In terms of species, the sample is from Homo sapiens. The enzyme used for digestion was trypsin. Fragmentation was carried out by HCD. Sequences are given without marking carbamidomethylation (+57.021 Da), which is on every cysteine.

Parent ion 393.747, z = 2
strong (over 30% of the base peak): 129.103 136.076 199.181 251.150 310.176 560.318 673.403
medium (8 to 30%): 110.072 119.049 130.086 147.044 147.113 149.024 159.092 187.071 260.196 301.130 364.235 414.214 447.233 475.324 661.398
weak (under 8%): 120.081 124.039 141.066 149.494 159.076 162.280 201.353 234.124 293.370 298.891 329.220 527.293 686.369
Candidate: ILLHYK [95%]
Chemical formula: C39H63N9O8
Intensity explained: 72%
Observed mass: 785.479 Da
Peak labels: y1 = 147.113 | y2 = 310.176 | y3 = 447.233 | y4 = 560.318 | y5 = 673.403 | y1-H2O = 129.103 | y1-NH3 = 130.086 | a2 = 199.181 | int(LH) = 251.150 | int(HY) = 301.130 | int(LLH) = 364.235 | int(LHY) = 414.214 | Imm-H = 110.072 | Imm-Y = 136.076